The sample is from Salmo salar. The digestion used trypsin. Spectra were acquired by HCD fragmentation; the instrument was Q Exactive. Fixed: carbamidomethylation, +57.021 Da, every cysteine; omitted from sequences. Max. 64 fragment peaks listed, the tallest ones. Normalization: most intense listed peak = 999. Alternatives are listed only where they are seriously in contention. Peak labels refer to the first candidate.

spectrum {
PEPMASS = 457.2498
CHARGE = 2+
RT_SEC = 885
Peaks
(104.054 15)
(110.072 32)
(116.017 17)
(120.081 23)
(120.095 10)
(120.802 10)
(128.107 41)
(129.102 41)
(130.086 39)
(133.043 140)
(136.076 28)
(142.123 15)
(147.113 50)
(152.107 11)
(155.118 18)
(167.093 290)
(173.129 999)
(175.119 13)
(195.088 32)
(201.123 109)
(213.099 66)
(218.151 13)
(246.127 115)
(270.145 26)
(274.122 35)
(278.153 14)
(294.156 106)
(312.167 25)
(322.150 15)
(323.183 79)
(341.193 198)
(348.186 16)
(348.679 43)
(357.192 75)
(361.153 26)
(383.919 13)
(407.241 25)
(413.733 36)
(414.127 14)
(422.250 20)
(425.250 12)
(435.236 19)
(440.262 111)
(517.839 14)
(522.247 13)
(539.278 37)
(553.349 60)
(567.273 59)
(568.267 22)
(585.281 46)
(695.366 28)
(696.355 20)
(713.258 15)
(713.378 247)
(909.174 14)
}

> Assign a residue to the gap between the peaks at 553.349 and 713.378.
The separation is 160.029, consistent with cysteine (C) with carbamidomethylation at residue mass 160.031.

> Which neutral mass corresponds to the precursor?
M = (m/z − 1.00728) × 2 = 912.485 Da.

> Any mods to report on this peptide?
No modifications to list.

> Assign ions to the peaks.
133.04,imm. C(cam)
173.13,a2
175.12,y1
201.12,b2
246.13,internal CL-28
274.12,internal CL
348.68,y6-17^2+
357.19,y6^2+
361.15,b3
422.25,y4-18
440.26,y4
553.35,y5
696.36,y6-17
713.38,y6

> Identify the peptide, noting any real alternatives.
TVCLPPAR (0.85)